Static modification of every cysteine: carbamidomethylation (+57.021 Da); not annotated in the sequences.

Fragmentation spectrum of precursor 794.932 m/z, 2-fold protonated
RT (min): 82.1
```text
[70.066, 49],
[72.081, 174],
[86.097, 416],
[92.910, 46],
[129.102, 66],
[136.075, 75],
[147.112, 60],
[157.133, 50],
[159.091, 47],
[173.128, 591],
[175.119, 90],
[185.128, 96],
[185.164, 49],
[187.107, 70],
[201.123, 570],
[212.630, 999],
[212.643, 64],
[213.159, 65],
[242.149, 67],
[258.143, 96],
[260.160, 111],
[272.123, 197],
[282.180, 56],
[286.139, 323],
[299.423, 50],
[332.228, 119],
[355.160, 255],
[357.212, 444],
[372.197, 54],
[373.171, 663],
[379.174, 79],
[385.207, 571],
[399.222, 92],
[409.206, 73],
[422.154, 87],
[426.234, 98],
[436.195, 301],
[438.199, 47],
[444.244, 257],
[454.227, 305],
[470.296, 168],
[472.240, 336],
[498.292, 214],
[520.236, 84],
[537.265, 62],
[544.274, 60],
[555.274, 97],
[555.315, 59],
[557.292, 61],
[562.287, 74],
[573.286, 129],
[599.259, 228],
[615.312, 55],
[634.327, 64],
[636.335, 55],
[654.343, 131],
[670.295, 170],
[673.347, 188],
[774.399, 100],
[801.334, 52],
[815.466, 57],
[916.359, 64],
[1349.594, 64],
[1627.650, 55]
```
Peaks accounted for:
147.112: y1
332.228: y3
673.347: y6
774.399: y7
444.244: y8++
286.139: b3
385.207: b4
498.292: b5
555.315: b6
815.466: b8
129.102: y1-H2O
258.143: a3
357.212: a4
470.296: a5
272.123: GDV internal
70.066: imm(P)
72.081: imm(V)
86.097: imm(L/I)
Best candidate: LGDVIGFITPEDGKK (99%)
PTMs: none
Elemental formula: C72H117N17O23
Theoretical neutral mass: 1587.8508 Da
Explained intensity: 34%
Cleavages seen: 9 of 14
From protein: assimilatory sulfite reductase (NADPH) (CNAG_05070, J9VNZ3)
Residues: 1062-1076
Measured neutral mass: 1587.849 Da
Order not shown by the fragments: L1-D3, P10-D12, G13-K14

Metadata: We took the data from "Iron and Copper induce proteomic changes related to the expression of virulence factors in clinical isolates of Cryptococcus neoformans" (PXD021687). The sample under study is from Cryptococcus neoformans VNI. The sample: strain: clinical isolate 2807 (VNI); material: cytoplasmic protein extract of yeast cells; medium: minimal medium. Protease for the digest: trypsin. Recorded on Q Exactive HF.